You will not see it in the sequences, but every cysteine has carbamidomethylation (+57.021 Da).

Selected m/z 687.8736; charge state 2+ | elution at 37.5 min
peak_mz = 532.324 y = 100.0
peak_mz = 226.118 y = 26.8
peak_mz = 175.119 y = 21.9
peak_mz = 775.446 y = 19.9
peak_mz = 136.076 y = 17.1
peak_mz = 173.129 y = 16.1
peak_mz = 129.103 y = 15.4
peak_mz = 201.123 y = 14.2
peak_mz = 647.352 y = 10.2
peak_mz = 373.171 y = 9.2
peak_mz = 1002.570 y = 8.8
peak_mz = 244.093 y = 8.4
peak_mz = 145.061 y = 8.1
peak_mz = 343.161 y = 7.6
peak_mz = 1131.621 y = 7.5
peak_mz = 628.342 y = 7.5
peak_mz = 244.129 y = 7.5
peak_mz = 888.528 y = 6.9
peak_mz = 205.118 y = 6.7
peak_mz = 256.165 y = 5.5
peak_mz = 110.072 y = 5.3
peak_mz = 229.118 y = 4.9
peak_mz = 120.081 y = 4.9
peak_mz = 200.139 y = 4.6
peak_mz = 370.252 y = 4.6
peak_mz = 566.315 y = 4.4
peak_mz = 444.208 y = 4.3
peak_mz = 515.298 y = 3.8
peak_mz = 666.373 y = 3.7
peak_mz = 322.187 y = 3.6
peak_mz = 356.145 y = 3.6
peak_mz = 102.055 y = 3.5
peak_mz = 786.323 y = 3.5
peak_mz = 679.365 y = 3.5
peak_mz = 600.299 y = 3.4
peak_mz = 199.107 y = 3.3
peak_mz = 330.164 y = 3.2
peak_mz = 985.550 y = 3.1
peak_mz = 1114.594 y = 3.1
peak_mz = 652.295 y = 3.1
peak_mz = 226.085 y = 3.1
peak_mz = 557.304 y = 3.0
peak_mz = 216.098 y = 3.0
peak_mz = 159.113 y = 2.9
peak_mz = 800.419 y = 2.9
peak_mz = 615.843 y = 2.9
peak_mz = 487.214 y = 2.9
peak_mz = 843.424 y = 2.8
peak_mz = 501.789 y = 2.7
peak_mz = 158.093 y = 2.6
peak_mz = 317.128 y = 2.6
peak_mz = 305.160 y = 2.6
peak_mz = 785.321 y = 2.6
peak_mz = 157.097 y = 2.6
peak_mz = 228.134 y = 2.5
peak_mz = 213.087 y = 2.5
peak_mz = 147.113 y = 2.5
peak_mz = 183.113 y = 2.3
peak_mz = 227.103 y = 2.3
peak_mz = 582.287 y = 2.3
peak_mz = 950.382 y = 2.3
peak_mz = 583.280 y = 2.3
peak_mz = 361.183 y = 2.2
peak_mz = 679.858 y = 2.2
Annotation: y1 = 175.119; y2 = 322.187; y4 = 532.324; y5 = 647.352; y6 = 775.446; y7 = 888.528; y8 = 1002.570; y8^2+ = 501.789; y9 = 1131.621; y9^2+ = 566.315; y10^2+ = 615.843; b1 = 145.061; b2 = 244.129; b3 = 373.171; b4 = 487.214; b5 = 600.299; b7 = 843.424; y1-17 = 158.093; y2-17 = 305.160; y4-17 = 515.298; y8-17 = 985.550; y9-17 = 1114.594; y9-18^2+ = 557.304; b2-18 = 226.118; b5-18 = 582.287; parent-17^2+ = 679.365; int. NI-28 = 200.139; int. VE-28 = 201.123; int. DP = 213.087; int. EN-28 = 216.098; int. NI = 228.134; int. VE = 229.118; int. EN = 244.093; int. VEN = 343.161; imm. E = 102.055; imm. F = 120.081
Sequence: [Carbamyl]-TVENIKDPLFR
Est. probability: 0.99
Close rivals: -
Molecular formula: C61H99N17O19 | Bonds covered: 9 of 10 | Measured neutral mass: 1373.733 Da | Residues whose order the peaks leave open: P8-L9

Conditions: The sample is from Homo sapiens. Protease used: trypsin. Precursor fragmentation: HCD.